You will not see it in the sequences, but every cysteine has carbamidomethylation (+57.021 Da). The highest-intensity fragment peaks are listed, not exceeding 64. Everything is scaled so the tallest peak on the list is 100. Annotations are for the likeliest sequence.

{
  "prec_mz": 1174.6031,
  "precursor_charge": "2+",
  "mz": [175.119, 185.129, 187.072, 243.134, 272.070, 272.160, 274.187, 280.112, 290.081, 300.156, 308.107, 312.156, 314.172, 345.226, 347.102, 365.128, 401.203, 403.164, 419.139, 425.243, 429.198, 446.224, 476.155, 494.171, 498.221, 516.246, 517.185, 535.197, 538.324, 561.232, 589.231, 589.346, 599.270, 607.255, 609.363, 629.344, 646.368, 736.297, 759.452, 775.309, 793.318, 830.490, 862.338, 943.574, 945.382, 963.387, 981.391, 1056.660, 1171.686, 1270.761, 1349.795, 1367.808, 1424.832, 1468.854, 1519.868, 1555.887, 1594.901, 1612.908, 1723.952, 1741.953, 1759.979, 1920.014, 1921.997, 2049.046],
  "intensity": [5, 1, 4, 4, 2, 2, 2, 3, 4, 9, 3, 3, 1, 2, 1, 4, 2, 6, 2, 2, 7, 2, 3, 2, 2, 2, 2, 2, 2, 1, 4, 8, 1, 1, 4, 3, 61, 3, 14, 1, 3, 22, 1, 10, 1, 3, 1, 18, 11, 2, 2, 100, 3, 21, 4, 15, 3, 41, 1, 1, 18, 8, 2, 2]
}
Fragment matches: y1 175.119 | internal AL 185.129 | b2 187.072 | internal LE 243.134 | internal EC-H2O 272.070 | a3 272.160 | y2 274.187 | internal CF-CO 280.112 | internal EC 290.081 | b3 300.156 | internal CF 308.107 | internal PVD 312.156 | internal ALE 314.172 | y3 345.226 | internal CFG 365.128 | a4 401.203 | internal LEC 403.164 | internal PVDL 425.243 | b4 429.198 | internal ECFG 494.171 | internal PVDLL 538.324 | a5 561.232 | b5 589.231 | y5 589.346 | internal PVDLLA 609.363 | y6-NH3 629.344 | y6 646.368 | b6 736.297 | y7 759.452 | b7-H2O 775.309 | b7 793.318 | y8 830.490 | b8-H2O 862.338 | y9 943.574 | b9-H2O 963.387 | b9 981.391 | y10 1056.660 | y11 1171.686 | y12 1270.761 | y13-H2O 1349.795 | y13 1367.808 | y14 1468.854 | y15 1555.887 | y16-H2O 1594.901 | y16 1612.908 | y17-H2O 1741.953 | y17 1759.979 | y18 1920.014 | y19 2049.046
Peptide call: DALECFGSTPVDLLAIGPFAVR
Estimated confidence: 99%
Runners-up: nothing close
Mods: only the fixed ones; Chemical formula: C106H166N26O32S; Calculated mass: 2347.1882 Da; Precursor error: +1.5 ppm; Backbone bonds with an ion: 19 of 21; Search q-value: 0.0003; From protein: Decarbamoylnovobiocin carbamoyltransferase (novN, A0ABY3YVV6); Position in protein: 519-540; Measured neutral mass: 2347.192 Da; Order not fixed by the main ion series: D1-A2, P18-F19

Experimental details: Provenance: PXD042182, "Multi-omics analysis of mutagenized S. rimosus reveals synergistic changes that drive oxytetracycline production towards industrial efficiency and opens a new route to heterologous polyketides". The biological source of the sample is Streptomyces rimosus subsp. rimosus. Sample conditions: material: cells. Proteolysis was carried out with trypsin. Spectra from Q Exactive HF. The software merged each recognised isotope cluster into one peak at charge 1.